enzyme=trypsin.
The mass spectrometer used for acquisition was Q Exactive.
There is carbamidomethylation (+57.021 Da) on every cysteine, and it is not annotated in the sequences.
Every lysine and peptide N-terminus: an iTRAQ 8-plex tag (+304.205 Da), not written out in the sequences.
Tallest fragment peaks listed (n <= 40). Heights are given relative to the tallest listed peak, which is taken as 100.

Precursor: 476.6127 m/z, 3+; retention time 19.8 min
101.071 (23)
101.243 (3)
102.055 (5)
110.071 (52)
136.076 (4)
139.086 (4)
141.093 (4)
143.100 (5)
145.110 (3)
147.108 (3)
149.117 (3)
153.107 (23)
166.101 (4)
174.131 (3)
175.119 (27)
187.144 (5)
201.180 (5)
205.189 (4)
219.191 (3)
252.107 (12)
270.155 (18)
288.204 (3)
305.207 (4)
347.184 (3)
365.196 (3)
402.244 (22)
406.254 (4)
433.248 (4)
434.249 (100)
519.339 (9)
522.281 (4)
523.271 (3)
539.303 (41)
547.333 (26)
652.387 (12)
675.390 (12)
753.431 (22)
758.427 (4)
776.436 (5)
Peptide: ELQTLHNLR (0.99)
Mods: only the fixed ones
Molecular formula: C55[13C]7H106N19[15N]O18
Monoisotopic mass: 1426.8199 Da
Precursor mass error: -2.5 ppm
Intensity explained: 81%
Backbone bonds with an ion: 8 of 8
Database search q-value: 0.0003
Measured neutral mass: 1426.816 Da
Order not fixed by the main ion series: none
Fragment ions: 101.07 immonium Q | 102.06 immonium E | 110.07 immonium H | 175.12 y1 | 252.11 int HN | 270.16 y4(2+) | 288.20 y2 | 402.24 y3 | 406.25 a1 | 434.25 b1 | 519.34 a2 | 522.28 y4-NH3 | 539.30 y4 | 547.33 b2 | 652.39 y5 | 675.39 b3 | 753.43 y6 | 758.43 b4-H2O | 776.44 b4